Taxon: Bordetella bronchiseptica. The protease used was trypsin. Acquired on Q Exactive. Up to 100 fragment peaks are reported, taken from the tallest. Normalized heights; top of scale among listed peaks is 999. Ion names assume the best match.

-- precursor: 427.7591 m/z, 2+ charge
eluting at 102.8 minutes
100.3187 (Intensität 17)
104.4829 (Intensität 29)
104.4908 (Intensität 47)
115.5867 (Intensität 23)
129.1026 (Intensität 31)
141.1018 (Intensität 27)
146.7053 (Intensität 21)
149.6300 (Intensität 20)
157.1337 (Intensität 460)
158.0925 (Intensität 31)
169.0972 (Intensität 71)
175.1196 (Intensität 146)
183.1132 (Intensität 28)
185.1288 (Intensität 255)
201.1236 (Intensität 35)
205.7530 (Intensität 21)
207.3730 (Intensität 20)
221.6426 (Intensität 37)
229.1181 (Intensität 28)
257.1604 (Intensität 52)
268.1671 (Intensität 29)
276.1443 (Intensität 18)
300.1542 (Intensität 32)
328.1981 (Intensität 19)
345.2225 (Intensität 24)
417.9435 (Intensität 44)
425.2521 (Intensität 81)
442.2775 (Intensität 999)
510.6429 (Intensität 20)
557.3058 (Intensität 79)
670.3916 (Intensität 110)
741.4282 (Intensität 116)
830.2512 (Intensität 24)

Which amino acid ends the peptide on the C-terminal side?
Arginine, written R.

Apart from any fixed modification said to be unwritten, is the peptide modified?
No, there is none to report.

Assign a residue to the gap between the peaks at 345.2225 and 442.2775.
The observed gap, 97.0550, agrees with the residue mass of proline (P), 97.0528.

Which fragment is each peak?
{"internal PA-CO": 141.1018, "a2": 157.1337, "y1-NH3": 158.0925, "internal PA": 169.0972, "y1": 175.1196, "b2": 185.1288, "internal LD-CO": 201.1236, "y4^2": 221.6426, "internal LD": 229.1181, "y2-NH3": 257.1604, "internal PAV": 268.1671, "internal ALD": 300.1542, "y3-NH3": 328.1981, "y3": 345.2225, "y4-NH3": 425.2521, "y4": 442.2775, "y5": 557.3058, "y6": 670.3916, "y7": 741.4282}

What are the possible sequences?
LALDPAVR (prob. 99%)